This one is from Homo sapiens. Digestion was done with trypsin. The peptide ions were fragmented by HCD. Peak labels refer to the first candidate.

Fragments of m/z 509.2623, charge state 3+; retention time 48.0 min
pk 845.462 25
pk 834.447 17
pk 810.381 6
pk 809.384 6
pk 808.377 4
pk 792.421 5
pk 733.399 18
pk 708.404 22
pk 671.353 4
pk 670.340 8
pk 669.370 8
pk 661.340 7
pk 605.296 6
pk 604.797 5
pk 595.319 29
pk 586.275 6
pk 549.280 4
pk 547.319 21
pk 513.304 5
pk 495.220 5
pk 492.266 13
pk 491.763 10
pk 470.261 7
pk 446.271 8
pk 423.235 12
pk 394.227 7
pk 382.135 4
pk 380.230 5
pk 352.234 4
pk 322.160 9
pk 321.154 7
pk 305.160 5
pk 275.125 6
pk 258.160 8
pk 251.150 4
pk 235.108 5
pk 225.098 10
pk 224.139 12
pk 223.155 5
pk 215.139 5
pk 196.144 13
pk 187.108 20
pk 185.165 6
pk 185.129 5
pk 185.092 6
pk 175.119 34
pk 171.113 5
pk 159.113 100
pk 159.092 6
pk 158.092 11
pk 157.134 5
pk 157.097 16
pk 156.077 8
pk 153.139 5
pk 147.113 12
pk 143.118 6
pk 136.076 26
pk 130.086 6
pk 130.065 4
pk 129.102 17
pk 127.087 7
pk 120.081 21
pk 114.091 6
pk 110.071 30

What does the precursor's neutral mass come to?
1524.765 Da, which is the difference m/z − 1.00728 multiplied by 3.

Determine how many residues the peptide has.
13 residues in total.

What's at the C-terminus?
R (arginine).

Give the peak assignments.
  175.119 y1
  595.319 y5
  708.404 y6
  845.462 y7
  423.235 y7++
  491.763 y8++
  549.280 y9++
  670.340 y11++
  187.108 b2
  158.092 y1-NH3
  305.160 y2-NH3
  604.797 y10-H2O++
  661.340 y11-H2O++
  159.113 a2
  223.155 int. HI-CO
  251.150 int. HI
  275.125 int. HH
  382.135 int. EN[Deamidated]H
  495.220 int. LEN[Deamidated]H
  110.071 imm. H
  120.081 imm. F
  492.266 y8++ isotope
  605.296 y10-H2O++ isotope

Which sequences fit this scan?
SVLEN[Deamidated]HHISSVFR [99%]

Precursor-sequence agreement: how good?
Referenced to the computed m/z of 509.2634, the error is -2.2 ppm.